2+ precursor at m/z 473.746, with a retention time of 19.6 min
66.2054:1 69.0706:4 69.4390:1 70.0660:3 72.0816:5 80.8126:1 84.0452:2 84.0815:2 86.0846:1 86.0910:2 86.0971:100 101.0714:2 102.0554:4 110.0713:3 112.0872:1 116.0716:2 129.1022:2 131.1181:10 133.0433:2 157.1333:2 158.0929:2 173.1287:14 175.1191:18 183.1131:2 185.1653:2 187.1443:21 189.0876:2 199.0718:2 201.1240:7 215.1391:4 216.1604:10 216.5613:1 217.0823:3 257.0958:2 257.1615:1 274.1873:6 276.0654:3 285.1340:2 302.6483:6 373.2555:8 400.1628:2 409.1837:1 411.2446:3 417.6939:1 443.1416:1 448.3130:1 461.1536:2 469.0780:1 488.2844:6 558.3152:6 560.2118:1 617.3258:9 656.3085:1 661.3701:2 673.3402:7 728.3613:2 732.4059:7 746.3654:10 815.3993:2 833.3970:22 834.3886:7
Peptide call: ISEEDVVR (secure)
Formula: C39H67N11O16
Calculated mass: 945.4767 Da
Matched intensity: 64%
Bond coverage: 7 of 7
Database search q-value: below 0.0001
Protein: Glutamate dehydrogenase (A0A068Y8H1)
Residues: 464-471
Stretches of unproven order: none
Assignments: [(175.1191, "y(1)+"), (274.1873, "y(2)+"), (373.2555, "y(3)+"), (488.2844, "y(4)+"), (617.3258, "y(5)+"), (746.3654, "y(6)+"), (833.3970, "y(7)+"), (201.1240, "b(2)+"), (158.0929, "y(1)-NH3+"), (257.1615, "y(2)-NH3+"), (728.3613, "y(6)-H2O+"), (815.3993, "y(7)-H2O+"), (183.1131, "b(2)-H2O+"), (173.1287, "a(2)+"), (189.0876, "internal-SE-CO"), (199.0718, "internal-SE-H2O"), (217.0823, "internal-SE"), (461.1536, "internal-SEED"), (72.0816, "immonium V"), (84.0452, "immonium E-H2O"), (86.0971, "immonium L/I"), (102.0554, "immonium E"), (112.0872, "immonium R-NH3")]

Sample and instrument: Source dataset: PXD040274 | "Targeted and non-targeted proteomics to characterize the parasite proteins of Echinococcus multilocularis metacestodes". In terms of species, the sample is from Echinococcus multilocularis. Sample conditions: material: metacestode vesicle tissue; method: nanoLC C18, Q Exactive, data-dependent label-free. The digestion used trypsin. For these spectra the fragmentation method was HCD.